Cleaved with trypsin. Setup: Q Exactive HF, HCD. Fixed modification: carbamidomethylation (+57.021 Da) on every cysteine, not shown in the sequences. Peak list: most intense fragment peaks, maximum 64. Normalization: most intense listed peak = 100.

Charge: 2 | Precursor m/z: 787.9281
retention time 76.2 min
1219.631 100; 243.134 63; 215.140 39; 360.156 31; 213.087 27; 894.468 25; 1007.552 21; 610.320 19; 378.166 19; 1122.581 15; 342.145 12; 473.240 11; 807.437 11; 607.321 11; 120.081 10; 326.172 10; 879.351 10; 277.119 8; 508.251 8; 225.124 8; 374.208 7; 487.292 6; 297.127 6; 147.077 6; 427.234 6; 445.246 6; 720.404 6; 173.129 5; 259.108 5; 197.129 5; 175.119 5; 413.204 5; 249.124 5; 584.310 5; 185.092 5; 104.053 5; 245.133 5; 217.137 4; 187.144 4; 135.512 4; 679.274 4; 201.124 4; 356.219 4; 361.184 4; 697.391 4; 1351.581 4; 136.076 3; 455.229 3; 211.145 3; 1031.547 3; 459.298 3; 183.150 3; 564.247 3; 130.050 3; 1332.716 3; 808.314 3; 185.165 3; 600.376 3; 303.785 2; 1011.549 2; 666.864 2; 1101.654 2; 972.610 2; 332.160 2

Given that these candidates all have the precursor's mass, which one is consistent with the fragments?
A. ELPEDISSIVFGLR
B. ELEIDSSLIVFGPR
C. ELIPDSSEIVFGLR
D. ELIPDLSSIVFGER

D. A count of matched b and y ions gives 4 for A, 4 for B, 9 for C and 15 for D.

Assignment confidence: 99%
Interpreted peaks: imm. F 120.08, LS-28 internal 173.13, y1 175.12, IP-28 internal 183.15, PD-28 internal 185.09, LS internal 201.12, IP internal 211.15, PD internal 213.09, a2 215.14, b2-18 225.12, b2 243.13, IPD internal 326.17, b3 356.22, y3 361.18, PDLS internal 413.20, y4 508.25, y5 607.32, y11^2+ 610.32, y12^2+ 666.86, y6 720.40, y7 807.44, y8 894.47, y9 1007.55, y10 1122.58, y11 1219.63, y12 1332.72